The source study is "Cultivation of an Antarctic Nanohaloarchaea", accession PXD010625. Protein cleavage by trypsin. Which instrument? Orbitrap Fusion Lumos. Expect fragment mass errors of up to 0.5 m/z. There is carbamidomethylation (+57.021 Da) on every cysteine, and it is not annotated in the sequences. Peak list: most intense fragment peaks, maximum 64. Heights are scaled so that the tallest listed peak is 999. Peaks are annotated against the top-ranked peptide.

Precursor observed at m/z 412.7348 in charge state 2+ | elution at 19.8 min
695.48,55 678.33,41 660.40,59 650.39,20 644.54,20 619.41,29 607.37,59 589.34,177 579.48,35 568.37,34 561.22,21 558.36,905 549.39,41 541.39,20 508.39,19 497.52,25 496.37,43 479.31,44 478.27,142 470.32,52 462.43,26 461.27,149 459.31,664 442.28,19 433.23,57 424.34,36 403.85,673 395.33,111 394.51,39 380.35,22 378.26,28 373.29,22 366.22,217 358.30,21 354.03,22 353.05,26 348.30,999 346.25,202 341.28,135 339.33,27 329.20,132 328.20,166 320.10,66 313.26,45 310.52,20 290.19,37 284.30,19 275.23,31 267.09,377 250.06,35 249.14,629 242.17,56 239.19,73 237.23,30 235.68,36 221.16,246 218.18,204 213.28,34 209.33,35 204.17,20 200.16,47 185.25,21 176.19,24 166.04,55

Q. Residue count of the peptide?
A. A total of 7 residues.

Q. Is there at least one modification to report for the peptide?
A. The answer is no.

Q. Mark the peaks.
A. 218.18 (y2), 346.25 (y3), 459.31 (y4), 558.36 (y5), 695.48 (y6), 348.30 (y6²⁺), 267.09 (b2), 366.22 (b3), 479.31 (b4), 607.37 (b5), 200.16 (y2-H2O), 328.20 (y3-H2O), 442.28 (y4-NH3), 541.39 (y5-NH3), 249.14 (b2-H2O), 461.27 (b4-H2O), 589.34 (b5-H2O), 660.40 (b6-H2O), 239.19 (a2), 403.85 (prec-H2O²⁺), 462.43 (b4-H2O+i)

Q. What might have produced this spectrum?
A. EHVLQAK
Certainty: 99%
Could also be: none in contention

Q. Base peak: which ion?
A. The m/z 348.30 peak is y6²⁺, meaning the last 6 residues (HVLQAK), charge 2+.

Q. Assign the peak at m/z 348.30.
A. m/z 348.30: y6²⁺, the last 6 residues (HVLQAK), charge 2+.

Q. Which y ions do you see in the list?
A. y2, y3, y4, y5 and y6.